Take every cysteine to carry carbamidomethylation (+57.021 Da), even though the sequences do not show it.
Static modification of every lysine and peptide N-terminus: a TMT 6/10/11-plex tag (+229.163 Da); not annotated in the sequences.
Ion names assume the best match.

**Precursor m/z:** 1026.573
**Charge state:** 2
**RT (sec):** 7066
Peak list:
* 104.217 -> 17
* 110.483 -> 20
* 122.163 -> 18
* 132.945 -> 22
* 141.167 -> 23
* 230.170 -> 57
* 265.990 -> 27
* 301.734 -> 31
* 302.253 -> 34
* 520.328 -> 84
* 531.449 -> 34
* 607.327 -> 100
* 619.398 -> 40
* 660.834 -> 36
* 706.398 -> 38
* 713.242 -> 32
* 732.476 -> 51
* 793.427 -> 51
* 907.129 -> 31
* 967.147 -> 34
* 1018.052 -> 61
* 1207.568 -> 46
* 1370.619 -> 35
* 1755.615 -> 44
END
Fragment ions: y3 at 520.328 | y4 at 619.398 | y5 at 732.476 | b3 at 607.327 | b4 at 706.398 | b5 at 793.427 | b9 at 1207.568 | prec-17^2 at 1018.052 | tag ion at 230.170
Interpretation: TFEVSENGNLIVSGK
How sure: 99%
PTMs: only the fixed ones | Elemental formula: C85[13C]8H152N20[15N]2O29 | Explained intensity: 55% | From protein: Fatty acid synthase (FASN, A0ABI7YDG3) | Position in protein: 1097-1111 | Taxon: Felis catus | Measured neutral mass: 2051.131 Da | Residues the ladder does not order: T1-E3, E6-N9, S13-K15

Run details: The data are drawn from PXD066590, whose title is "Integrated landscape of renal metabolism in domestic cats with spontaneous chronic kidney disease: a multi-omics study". The sample was prepared from Felis catus. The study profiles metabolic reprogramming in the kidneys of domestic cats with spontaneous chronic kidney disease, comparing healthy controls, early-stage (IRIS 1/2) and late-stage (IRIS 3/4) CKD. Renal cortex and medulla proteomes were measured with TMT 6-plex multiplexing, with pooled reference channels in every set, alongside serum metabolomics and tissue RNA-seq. Recorded for this sample: material: kidney cortex. Enzymatic digestion was performed using trypsin. These spectra were measured on Orbitrap Fusion Lumos.